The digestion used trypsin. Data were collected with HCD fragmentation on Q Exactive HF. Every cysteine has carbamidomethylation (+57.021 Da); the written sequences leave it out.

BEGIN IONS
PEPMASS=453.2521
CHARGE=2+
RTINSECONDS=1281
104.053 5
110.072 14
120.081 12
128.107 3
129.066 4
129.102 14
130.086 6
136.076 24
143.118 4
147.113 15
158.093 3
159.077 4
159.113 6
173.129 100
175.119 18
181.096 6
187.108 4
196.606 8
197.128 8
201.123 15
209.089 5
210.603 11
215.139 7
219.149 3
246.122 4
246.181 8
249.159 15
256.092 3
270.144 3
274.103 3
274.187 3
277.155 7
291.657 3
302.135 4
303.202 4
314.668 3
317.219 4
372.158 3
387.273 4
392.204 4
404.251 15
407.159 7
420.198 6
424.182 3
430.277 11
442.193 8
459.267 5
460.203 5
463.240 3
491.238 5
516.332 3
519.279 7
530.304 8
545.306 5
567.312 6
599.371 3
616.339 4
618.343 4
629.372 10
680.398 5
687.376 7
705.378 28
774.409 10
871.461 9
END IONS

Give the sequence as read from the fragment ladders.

The precursor ion at m/z 453.2521 carries charge 2+, so its neutral mass is 904.490 Da.

y-ion ladder, read starting at the C-terminus, from H2O plus a proton (19.018):
y1 147.113: +128.095 = K
y2 246.181: +99.068 = V
y3 317.219: +71.038 = A
y4 404.251: +87.032 = S
y5 519.279: +115.028 = D
y6 618.343: +99.064 = V
y7 705.378: +87.035 = S
Step from the last y ion to MH+: 200.12 = a mass that would fit L/I + S, or T + V

Putting the steps together: <200.12>SVDSAVK. This is not a full sequence.

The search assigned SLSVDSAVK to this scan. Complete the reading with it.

200.12: SL, 200.116 by calculation
Its calculated mass is 904.487 Da, and the precursor gives 904.490.

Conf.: 0.99
Assigned peaks:
y(1)-H2O 129.10
y(1)-NH3 130.09
y(1) 147.11
a(2) 173.13
b(2) 201.12
y(2) 246.18
internal DSA-H2O 256.09
b(3)-H2O 270.14
internal DSA 274.10
internal SVD 302.14
y(3) 317.22
y(4) 404.25
y(5) 519.28
y(6) 618.34
y(7) 705.38